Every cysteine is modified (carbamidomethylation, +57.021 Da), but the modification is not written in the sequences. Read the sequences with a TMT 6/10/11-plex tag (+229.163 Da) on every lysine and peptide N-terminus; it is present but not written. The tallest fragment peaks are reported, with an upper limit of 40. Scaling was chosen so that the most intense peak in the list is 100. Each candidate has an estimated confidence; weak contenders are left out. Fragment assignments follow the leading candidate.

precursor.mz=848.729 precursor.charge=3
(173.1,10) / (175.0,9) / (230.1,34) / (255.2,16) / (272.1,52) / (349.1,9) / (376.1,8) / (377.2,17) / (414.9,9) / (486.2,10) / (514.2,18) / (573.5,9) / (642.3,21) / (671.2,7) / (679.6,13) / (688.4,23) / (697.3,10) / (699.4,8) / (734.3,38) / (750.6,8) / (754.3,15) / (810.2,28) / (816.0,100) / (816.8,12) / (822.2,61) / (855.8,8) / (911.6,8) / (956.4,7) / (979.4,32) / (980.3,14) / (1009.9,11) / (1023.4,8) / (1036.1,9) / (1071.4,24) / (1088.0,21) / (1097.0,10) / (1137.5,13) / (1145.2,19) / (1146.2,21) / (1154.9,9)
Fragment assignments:
  175.0 y1 +R
  272.1 y2 +P
  754.3 y6
  979.4 y8 +PQ
  377.2 b1 +F
  514.2 b2 +H
  642.3 b3 +Q
  414.9 b4++ +W
  956.4 b5 +Q
  1071.4 b6 +D
  1137.5 b16++
  688.4 y12-H3PO4++
  734.3 b10-H3PO4++
  1023.4 b15-H3PO4++
  1088.0 b16-H3PO4++
  349.1 a1
  816.0 prec-H3PO4+++
  980.3 y8 iso1
Rank 1: FHQWQDNRGS(ph)PQPQQEPR - 99%
Modifications: phosphorylation on S10
Formula: C104[13C]4H160N34[15N]O35P
Monoisotopic mass: 2543.1658 Da
Protein: Protein transport protein Sec16B (SEC16B, Q96JE7)
Position in protein: 46-63
Organism: Homo sapiens

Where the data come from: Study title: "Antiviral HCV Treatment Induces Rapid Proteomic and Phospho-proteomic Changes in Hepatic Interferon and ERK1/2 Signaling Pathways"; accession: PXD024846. Source species: Homo sapiens. Sample details: material: liver biopsy; clinical group: chronic hepatitis C virus infection; treatment: before and after direct-acting antiviral therapy mixed in TMT plex. Source instrument: Orbitrap Fusion. The fragment scans are low resolution (about ±0.5 m/z).